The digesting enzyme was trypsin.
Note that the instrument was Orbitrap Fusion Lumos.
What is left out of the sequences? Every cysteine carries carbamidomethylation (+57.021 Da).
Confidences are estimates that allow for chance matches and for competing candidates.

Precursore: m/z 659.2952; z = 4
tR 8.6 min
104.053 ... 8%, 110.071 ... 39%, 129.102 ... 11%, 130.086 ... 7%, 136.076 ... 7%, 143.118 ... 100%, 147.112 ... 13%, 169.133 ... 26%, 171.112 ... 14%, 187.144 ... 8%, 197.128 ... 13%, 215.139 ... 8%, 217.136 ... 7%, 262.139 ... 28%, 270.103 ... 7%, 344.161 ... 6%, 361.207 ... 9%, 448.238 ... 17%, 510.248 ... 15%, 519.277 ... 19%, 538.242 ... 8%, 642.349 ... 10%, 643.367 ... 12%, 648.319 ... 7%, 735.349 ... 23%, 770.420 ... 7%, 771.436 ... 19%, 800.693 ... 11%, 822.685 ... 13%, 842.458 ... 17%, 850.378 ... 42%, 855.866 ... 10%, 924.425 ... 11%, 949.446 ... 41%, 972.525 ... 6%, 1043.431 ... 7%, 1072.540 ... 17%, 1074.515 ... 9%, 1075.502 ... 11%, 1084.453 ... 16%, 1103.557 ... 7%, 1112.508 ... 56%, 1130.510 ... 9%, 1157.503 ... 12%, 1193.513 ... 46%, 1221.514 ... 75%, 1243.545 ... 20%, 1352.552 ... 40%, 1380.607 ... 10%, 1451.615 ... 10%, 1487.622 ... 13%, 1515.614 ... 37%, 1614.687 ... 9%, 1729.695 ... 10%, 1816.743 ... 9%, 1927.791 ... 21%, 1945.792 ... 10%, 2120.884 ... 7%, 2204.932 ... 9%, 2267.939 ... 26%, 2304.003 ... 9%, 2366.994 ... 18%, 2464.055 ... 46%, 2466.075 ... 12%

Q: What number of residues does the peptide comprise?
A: The peptide has 24 residues.

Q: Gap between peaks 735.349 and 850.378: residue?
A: Between the peaks lies a gap of 115.029, matching aspartate (D), for which the residue mass is 115.027.

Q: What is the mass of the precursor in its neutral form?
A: The neutral mass is 2633.152 Da, from (m/z − 1.00728) × 4.

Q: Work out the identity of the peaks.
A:
m/z 147.112: y1+ +K
m/z 262.139: y2+ +D
m/z 361.207: y3+ +V
m/z 448.238: y4+ +S
m/z 519.277: y5+ +A
m/z 648.319: y6+ +E
m/z 735.349: y7+ +S
m/z 850.378: y8+ +D
m/z 949.446: y9+ +V
m/z 1112.508: y10+ +Y
m/z 1243.545: y11+ +M
m/z 1380.607: y12+ +H
m/z 2120.884: y19+
m/z 2267.939: y20+ +M[Oxidation]
m/z 2366.994: y21+ +V
m/z 2464.055: y22+ +P
m/z 171.112: b2+ +GI
m/z 924.425: b9+
m/z 129.102: y1-H2O+
m/z 130.086: y1-NH3+
m/z 143.118: a2+
m/z 169.133: internal PV-CO
m/z 197.128: internal PV
m/z 344.161: internal PVM[Oxidation]
m/z 538.242: internal PVM[Oxidation]GH
m/z 104.053: Imm-M
m/z 110.071: Imm-H
m/z 136.076: Imm-Y

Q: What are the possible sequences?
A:
1. GIPVM[Oxidation]GHSEGICHMYVDSEASVDK, 0.99

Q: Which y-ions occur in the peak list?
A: y1, y2, y3, y4, y5, y6, y7, y8, y9, y10, y11, y12, y19, y20, y21 and y22.

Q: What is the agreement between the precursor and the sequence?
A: Theory gives m/z 659.2963; the error is then -1.6 ppm.